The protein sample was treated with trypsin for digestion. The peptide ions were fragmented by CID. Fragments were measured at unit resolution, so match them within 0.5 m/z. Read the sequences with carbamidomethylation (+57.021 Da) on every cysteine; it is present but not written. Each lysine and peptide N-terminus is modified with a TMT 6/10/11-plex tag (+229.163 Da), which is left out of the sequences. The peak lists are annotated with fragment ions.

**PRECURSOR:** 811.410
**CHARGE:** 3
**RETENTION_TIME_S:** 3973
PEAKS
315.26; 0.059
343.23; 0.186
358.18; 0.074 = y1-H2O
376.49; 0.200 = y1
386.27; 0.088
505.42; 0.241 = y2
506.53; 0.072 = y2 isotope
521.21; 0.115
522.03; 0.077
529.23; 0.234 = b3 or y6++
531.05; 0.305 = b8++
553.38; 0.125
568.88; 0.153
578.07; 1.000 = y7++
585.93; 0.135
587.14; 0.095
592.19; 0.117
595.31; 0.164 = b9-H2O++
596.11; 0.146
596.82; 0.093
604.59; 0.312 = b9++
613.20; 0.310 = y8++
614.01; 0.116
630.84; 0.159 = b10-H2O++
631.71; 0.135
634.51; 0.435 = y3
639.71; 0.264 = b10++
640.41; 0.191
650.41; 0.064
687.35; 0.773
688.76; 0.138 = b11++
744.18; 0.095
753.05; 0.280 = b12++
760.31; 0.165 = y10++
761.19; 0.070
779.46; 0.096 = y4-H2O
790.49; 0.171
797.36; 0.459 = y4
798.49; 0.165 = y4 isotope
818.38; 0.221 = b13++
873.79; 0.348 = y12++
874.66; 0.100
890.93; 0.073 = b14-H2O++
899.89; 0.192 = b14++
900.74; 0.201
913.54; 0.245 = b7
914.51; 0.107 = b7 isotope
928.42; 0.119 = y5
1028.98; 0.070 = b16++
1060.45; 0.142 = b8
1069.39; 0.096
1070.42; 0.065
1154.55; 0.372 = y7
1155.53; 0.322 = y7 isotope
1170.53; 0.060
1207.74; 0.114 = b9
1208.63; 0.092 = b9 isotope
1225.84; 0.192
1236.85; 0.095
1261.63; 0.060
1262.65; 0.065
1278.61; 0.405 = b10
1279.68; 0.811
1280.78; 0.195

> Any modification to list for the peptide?
Yes. Modification(s): oxidation on M9.

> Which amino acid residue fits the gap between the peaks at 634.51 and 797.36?
The gap equals 162.85 and corresponds to tyrosine (Y), which has a residue mass of 163.06.

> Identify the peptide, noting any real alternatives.
SVIGTPEFM[Oxidation]APEMYEEK, probability 0.99

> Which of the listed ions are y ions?
y1, y2, y3, y4, y5, y7, y8, y10 and y12.

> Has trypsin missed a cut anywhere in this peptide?
None.

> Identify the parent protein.
Serine/threonine-protein kinase WNK4 (WNK4, Q96J92, Homo sapiens), residues 335 to 351 (not unique: other genes encoding it, 3).

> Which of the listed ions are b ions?
b7, b8, b9, b10, b11, b12, b13, b14 and b16.